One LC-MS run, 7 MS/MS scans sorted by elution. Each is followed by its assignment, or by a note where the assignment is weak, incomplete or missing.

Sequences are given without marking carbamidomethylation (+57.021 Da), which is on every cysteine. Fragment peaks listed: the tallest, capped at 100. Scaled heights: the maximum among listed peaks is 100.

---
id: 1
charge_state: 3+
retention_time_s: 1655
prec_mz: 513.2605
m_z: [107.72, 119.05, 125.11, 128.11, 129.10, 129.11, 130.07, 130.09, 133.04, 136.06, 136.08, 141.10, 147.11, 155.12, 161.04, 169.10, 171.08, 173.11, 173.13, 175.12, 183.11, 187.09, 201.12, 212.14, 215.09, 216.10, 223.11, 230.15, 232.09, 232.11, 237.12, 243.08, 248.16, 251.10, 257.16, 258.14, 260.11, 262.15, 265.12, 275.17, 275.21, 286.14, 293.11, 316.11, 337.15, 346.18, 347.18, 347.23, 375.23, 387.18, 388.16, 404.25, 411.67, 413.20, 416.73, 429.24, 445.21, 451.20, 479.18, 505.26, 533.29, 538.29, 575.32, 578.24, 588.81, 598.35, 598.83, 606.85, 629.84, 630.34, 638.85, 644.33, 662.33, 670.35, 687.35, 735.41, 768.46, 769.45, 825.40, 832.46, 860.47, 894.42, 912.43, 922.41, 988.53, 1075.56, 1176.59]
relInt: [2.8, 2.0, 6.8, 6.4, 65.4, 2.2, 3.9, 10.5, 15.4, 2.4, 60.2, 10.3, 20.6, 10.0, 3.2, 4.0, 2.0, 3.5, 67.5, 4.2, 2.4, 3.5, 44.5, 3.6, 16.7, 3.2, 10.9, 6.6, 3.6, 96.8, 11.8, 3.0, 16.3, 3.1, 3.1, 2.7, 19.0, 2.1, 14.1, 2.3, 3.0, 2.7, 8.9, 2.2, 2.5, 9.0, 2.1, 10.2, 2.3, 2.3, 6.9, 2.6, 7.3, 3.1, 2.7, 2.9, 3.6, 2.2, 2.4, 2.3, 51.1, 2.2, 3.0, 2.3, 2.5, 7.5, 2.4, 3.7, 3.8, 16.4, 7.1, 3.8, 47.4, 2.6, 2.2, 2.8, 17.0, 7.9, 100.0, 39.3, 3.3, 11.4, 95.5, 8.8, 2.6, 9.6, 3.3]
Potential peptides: unknown

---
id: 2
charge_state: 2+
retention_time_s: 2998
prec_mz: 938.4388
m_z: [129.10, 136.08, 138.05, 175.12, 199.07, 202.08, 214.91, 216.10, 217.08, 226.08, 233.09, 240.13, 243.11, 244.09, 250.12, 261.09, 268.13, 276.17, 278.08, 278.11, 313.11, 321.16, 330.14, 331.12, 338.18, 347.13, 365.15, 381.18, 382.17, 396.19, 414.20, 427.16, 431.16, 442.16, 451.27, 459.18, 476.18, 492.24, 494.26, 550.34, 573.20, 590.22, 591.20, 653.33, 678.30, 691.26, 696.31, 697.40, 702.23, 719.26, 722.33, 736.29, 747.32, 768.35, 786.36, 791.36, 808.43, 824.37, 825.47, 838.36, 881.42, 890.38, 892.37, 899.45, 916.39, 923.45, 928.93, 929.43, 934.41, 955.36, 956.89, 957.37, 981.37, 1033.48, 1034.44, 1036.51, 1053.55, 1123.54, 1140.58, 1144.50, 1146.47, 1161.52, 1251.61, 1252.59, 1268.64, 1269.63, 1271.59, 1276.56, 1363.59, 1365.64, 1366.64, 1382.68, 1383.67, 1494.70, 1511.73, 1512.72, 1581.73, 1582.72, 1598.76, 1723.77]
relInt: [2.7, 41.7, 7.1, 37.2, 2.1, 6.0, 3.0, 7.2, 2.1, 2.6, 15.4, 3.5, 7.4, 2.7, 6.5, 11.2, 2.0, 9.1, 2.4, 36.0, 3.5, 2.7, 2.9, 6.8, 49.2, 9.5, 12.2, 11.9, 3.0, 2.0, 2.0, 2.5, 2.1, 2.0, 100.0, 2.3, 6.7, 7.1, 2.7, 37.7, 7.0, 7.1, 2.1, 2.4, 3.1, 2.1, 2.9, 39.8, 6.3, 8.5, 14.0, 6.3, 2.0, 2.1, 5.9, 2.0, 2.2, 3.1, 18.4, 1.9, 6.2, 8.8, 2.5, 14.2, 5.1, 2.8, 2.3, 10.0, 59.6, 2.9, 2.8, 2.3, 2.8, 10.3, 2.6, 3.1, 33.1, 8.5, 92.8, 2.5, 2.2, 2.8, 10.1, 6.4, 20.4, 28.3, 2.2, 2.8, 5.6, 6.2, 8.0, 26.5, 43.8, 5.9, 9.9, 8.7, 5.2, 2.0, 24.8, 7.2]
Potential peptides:
1. YNSQNQ[Deamidated]SNNQFVLYR - 90%
2. YNSQN[Deamidated]QSNNQFVLYR - 5%
Positional isomers that this scan does not fully resolve.
Peak labels (first sequence):
ion	m/z
imm. Y	136.08
y1+	175.12
int. Q[Deamidated]S-H2O	199.07
int. NS	202.08
int. SQ	216.10
int. Q[Deamidated]S	217.08
int. QN	243.11
int. NQ[Deamidated]	244.09
a2+	250.12
b2-NH3+	261.09
b2+	278.11
int. NQ[Deamidated]S-H2O	313.11
y2-NH3+	321.16
int. NSQ	330.14
int. NQ[Deamidated]S	331.12
y2+	338.18
b3-H2O+	347.13
b3+	365.15
y3+	451.27
int. SQNQ[Deamidated]	459.18
b4-NH3+	476.18
y4+	550.34
b5-NH3+	590.22
y5+	697.40
b6-NH3+	719.26
b6+	736.29
y6-NH3+	808.43
y6+	825.47
parent-H2O++	929.43
y8-NH3+	1036.51
y8+	1053.55
y9-NH3+	1123.54
y9+	1140.58
y10-H2O+	1251.61
y10-NH3+	1252.59
y10+	1269.63
y11-H2O+	1365.64
y11-NH3+	1366.64
y11+	1383.67
y12-NH3+	1494.70
y12+	1511.73
y13-NH3+	1581.73
y13+	1598.76

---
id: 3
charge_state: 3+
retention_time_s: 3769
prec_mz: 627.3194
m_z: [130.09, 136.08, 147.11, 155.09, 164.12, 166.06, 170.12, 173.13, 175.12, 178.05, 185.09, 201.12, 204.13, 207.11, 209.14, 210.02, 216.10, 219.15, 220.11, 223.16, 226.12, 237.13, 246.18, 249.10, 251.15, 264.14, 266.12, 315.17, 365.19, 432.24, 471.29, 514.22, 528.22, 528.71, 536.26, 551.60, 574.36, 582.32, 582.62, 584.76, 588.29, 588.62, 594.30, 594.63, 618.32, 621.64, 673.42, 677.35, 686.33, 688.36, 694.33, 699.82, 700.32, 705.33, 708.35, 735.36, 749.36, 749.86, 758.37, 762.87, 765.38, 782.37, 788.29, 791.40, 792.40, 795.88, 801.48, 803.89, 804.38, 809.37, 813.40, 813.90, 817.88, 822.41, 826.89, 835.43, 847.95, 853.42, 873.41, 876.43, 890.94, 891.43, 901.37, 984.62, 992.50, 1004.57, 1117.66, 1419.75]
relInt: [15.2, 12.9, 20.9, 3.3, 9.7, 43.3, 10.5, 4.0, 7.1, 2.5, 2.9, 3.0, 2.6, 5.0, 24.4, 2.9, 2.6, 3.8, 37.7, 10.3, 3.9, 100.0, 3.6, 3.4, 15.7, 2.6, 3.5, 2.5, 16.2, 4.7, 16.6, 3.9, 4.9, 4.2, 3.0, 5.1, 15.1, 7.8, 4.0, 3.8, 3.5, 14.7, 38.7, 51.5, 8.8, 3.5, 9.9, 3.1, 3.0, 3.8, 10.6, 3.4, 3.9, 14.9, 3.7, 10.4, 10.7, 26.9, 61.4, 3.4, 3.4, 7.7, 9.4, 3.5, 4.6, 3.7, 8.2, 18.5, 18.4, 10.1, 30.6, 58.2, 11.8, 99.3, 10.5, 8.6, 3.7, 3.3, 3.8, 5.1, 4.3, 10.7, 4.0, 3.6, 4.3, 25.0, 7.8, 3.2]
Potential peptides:
1. VHQYFNVELIQPGAVK plus a potassium ion in place of a proton (+37.956 Da), site not determined - 90%
Peak labels:
ion	m/z
y1-NH3+	130.09
imm. Y	136.08
y1+	147.11
a2+	209.14
int. QP	226.12
b2+	237.13
y2+	246.18
int. HQ	266.12
b3+	365.19
y5+	471.29
b8++	528.22
y6-NH3+	582.32
b9++	584.76
y15+++	594.30
y15+++ isotope	594.63
parent-NH3+++	621.64
b11++	705.33
y13-NH3++	749.86
y13++	758.37
b13++	782.37
b14-NH3++	809.37
y14-H2O++	813.40
y14-NH3++	813.90
b14++	817.88
y14++	822.41
y15++	890.94
y9+	992.50

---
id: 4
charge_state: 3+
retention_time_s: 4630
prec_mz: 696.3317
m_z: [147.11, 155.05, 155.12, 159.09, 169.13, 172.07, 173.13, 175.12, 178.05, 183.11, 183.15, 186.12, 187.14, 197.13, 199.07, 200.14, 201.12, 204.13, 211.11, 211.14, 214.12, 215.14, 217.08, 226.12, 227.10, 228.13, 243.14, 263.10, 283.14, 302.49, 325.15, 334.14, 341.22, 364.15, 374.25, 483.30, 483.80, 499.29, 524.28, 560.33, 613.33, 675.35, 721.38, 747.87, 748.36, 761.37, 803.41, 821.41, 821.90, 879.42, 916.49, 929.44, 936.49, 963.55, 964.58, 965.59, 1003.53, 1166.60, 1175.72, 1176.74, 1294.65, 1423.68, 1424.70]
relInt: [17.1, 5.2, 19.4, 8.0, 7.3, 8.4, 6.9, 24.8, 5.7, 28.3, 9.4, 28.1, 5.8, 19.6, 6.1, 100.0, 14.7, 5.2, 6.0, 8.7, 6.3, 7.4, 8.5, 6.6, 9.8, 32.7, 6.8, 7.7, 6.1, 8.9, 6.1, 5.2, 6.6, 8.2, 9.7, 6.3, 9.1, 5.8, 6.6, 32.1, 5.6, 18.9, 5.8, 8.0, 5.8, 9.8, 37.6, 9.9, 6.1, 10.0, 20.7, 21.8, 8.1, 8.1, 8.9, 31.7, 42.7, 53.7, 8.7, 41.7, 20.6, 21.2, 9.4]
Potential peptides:
1. N[Deamidated]LTDFAEQYSIQDWAKR with an M+1 precursor - 80%
2. NLTDFAEQ[Deamidated]YSIQDWAKR with an M+1 precursor - 10%
Peak labels (first sequence):
ion	m/z
imm. W	159.09
y1+	175.12
a2+	201.12
b2-H2O+	211.11
int. DFA	334.14
int. TDF	364.15
y3+	374.25
y4+	560.33
y5+	675.35
y12++	747.87
y6+	803.41
y13++	821.41
y7+	916.49
y15++	929.44
y8+	1003.53
y9+	1166.60
y10+	1294.65
y11+	1423.68

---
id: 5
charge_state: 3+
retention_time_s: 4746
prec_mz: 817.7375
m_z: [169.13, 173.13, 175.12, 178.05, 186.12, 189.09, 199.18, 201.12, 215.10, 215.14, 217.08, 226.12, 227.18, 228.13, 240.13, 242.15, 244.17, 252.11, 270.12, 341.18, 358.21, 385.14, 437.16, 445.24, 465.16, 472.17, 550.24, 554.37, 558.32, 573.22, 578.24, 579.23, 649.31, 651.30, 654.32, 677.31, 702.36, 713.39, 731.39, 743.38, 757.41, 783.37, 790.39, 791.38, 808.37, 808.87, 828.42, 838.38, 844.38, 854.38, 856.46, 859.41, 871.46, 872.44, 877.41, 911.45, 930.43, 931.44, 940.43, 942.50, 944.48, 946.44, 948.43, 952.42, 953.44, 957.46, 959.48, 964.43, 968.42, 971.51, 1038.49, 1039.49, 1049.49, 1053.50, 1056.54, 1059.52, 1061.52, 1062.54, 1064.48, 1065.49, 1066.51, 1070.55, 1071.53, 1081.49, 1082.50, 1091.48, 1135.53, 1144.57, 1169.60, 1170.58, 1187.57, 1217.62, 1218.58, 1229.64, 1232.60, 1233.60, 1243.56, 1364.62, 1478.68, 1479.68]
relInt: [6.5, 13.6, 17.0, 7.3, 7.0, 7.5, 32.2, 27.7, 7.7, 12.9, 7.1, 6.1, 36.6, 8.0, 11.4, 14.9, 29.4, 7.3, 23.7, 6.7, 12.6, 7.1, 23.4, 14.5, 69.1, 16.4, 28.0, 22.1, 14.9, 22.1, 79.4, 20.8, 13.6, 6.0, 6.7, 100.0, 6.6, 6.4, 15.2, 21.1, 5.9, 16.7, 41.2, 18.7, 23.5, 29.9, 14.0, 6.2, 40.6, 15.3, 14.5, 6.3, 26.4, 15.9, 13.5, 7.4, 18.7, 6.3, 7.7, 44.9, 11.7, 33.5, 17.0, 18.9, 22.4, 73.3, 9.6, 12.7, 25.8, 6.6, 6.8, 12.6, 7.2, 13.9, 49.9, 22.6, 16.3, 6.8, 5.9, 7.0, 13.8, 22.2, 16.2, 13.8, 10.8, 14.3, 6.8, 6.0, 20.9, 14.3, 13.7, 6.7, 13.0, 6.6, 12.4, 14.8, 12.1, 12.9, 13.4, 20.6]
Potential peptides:
1. GESKLEVLN[Deamidated]FDFQANAQLSNPK with an M+1 precursor - 70%
2. GESKLEVLN[Deamidated]FDFQ[Deamidated]ANAQLSNPK - 20%
The 1 Da shift has two readings: isotope or deamidation.
Peak labels (first sequence):
ion	m/z
y2+	244.17
y3-NH3+	341.18
y3+	358.21
y4+	445.24
y5+	558.32
b7+	743.38
y7+	757.41
b14++	790.39
b8+	856.46
y8+	871.46
y9+	942.50
y17-H2O++	959.48
b9+	971.51
b19-NH3++	1038.49
y10+	1070.55
y11+	1217.62
b11+	1233.60

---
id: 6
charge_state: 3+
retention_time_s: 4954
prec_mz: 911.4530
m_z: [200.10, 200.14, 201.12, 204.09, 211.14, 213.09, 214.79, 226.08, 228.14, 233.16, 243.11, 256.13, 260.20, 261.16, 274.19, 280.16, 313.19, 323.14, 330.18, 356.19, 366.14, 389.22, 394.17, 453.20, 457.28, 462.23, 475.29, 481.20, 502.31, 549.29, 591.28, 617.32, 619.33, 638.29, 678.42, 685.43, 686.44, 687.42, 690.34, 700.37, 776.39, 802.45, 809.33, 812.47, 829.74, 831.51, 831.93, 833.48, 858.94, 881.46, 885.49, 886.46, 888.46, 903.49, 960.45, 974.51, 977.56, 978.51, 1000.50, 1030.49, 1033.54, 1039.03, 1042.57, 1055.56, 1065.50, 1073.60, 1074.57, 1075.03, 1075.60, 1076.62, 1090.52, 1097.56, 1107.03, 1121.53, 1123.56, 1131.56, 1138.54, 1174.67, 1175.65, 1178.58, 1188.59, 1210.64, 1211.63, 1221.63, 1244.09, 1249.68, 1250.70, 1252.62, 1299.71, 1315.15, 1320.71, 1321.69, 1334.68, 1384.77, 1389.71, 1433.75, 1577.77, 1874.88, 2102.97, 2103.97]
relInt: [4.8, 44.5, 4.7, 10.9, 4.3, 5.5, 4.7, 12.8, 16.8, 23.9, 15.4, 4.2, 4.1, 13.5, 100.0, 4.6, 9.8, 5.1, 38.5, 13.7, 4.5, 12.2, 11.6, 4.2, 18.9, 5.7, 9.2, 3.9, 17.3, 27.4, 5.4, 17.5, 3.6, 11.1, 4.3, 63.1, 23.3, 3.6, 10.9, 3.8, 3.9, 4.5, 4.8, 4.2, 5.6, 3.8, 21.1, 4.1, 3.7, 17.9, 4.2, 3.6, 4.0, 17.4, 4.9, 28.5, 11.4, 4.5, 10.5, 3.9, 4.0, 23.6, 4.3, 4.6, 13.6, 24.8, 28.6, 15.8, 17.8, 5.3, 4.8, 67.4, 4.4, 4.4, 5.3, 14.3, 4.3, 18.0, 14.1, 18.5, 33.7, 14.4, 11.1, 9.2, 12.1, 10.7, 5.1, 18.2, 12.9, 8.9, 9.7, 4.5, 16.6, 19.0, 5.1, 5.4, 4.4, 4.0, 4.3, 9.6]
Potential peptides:
1. NLQNNAEWVYQ[Deamidated]GAIRQIDDIDVR with an M+1 precursor - 90%
Peak labels:
ion	m/z
a2+	200.14
b2+	228.14
y2+	274.19
b3+	356.19
y3+	389.22
b4-NH3+	453.20
y4+	502.31
y5+	617.32
b6-NH3+	638.29
y14++	831.93
y15++	881.46
y16++	974.51
b17++	1000.50
y17-NH3++	1030.49
y17++	1039.03
b19-NH3++	1107.03
y19++	1131.56
y20++	1188.59
y21-NH3++	1244.09
y21++	1252.62

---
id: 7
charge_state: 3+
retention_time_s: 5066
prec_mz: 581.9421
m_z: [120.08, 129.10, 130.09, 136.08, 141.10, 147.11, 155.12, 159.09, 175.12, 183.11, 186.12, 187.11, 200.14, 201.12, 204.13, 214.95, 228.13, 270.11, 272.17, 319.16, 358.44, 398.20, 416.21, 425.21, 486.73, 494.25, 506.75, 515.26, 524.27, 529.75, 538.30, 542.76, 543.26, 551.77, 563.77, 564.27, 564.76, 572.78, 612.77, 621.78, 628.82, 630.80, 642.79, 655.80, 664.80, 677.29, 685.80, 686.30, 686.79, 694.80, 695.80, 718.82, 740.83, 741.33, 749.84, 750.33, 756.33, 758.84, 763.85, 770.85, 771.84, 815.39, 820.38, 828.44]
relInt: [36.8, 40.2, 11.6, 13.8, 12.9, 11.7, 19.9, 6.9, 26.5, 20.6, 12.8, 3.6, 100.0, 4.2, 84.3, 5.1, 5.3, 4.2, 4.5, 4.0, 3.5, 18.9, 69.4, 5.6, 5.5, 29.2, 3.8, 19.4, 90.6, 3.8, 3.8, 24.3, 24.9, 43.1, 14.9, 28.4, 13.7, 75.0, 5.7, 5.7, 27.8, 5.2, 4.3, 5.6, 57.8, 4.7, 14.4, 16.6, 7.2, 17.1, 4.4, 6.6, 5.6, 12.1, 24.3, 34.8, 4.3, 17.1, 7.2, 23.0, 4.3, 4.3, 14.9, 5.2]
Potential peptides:
1. NIQEYLSILTDPDGK with a calcium ion in place of two protons (+37.947 Da) (unlocalised) - 90%
Peak labels:
ion	m/z
y1-H2O+	129.10
y1-NH3+	130.09
imm. Y	136.08
y1+	147.11
y2-H2O+	186.12
y2-NH3+	187.11
a2+	200.14
y2+	204.13
b2+	228.13
int. PDG	270.11
y3+	319.16
y4-H2O+	398.20
y4+	416.21
y12-H2O++	685.80
y12-NH3++	686.30
y13-H2O++	749.84
y13-NH3++	750.33
y13++	758.84
y14++	815.39

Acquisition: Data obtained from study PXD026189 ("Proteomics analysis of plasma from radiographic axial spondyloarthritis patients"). The sample comes from Homo sapiens. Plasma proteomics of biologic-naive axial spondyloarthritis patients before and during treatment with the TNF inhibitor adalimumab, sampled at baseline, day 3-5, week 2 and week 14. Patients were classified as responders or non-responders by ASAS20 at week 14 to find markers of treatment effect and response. Sample conditions: material: depleted plasma; time: baseline; treatment: none (pre-treatment); clinical group: axial spondyloarthritis, responder. Digestion was done with trypsin. The measurements were made on Q Exactive HF.